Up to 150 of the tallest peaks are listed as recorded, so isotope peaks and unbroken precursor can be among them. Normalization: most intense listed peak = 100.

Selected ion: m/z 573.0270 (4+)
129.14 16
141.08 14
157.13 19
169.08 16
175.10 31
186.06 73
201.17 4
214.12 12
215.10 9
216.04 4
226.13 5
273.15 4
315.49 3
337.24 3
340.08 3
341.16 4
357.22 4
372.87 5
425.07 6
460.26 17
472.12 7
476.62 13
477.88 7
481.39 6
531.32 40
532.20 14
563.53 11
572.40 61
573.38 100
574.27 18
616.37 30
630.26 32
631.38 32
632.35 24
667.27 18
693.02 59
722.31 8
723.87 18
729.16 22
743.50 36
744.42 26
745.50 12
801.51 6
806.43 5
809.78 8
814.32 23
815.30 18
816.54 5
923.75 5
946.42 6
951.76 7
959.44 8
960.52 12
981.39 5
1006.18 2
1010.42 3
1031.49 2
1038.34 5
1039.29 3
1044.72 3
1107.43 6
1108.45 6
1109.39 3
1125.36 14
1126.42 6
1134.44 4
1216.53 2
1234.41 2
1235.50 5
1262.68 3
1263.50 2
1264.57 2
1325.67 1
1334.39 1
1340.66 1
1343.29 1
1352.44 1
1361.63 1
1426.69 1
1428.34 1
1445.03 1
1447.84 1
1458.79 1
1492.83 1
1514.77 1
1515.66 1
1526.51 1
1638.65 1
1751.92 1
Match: NVDDGTSDRQYSHALVAGIDR (confident, 99%)
PTMs: none | Precursor error: +0.3 ppm | Cleavages seen: 11 of 20 | Order taken from the database: N1-V2, G5-T6, S7-R9, Q10-S12, A14-L15, G18-I19
Peak assignments: 157.13 = y1-H2O; 175.10 = y1; 186.06 = a2; 214.12 = b2; 273.15 = y2-NH3; 460.26 = y4; 476.62 = y9^2; 531.32 = y5; 532.20 = y5 isotope; 563.53 = y15^3; 616.37 = y17^3; 630.26 = y6; 667.27 = b19^3; 693.02 = y19^3; 743.50 = y7 or y13^2; 814.32 = y8; 923.75 = y17^2; 960.52 = b9; 1234.41 = b11-NH3

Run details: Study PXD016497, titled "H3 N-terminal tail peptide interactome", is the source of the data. Derived from Xenopus laevis. Sample details: material: egg extract; extract: biotinylated H3.3 N-terminal tail peptide pull-down, streptavidin beads. Digestion of the proteins employed trypsin. Note that the data were acquired on Orbitrap Fusion with HCD fragmentation. MS2 resolution: low (0.5 m/z tolerance).